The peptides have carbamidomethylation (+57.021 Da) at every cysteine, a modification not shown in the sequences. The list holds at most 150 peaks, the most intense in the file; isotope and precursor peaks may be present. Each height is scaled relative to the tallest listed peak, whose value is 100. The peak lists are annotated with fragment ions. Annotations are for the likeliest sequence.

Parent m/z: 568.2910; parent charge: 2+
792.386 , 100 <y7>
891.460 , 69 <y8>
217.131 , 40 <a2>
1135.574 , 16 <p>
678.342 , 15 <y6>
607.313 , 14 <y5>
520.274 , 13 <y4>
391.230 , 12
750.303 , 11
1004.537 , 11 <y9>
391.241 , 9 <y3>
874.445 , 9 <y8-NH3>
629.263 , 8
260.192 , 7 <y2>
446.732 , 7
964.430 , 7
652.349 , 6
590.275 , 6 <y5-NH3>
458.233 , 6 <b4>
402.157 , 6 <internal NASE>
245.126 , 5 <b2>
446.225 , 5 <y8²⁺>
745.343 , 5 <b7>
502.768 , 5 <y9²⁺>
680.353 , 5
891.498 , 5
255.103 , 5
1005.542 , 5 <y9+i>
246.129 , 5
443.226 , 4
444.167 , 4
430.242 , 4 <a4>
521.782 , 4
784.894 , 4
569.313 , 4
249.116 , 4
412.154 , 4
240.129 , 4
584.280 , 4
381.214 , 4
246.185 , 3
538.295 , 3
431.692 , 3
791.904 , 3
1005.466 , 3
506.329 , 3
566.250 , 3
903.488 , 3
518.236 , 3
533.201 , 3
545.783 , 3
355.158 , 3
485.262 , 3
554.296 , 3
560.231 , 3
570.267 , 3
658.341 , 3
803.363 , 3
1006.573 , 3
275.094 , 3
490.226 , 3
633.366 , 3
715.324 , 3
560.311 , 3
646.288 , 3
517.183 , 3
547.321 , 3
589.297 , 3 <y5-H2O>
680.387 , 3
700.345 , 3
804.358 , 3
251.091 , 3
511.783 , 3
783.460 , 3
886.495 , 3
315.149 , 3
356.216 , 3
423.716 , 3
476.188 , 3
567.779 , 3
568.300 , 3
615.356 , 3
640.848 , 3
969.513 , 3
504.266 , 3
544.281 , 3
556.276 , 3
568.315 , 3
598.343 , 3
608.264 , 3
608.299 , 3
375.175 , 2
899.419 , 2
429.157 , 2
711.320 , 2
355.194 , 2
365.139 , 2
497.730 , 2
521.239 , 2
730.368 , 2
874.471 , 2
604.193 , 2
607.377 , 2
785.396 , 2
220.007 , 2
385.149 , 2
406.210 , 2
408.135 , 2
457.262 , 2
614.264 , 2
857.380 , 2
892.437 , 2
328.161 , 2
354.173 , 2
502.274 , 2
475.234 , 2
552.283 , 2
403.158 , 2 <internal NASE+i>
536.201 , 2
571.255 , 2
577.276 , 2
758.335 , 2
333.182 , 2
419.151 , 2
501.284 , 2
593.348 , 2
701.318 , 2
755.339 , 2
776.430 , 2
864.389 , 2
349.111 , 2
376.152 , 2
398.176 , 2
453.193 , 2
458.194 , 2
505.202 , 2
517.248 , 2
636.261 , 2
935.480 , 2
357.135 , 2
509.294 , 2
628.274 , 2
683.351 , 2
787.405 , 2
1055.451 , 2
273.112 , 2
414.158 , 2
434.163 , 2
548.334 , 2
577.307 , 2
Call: MLVNASEMLK, 0.99
Formula: C48H86N12O15S2
Calculated monoisotopic mass: 1134.5777 Da
Error: -9.0 ppm
Matched intensity: 48%
Backbone bonds with an ion: 8 of 9
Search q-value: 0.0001

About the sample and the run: Enzymatic digestion was performed using trypsin.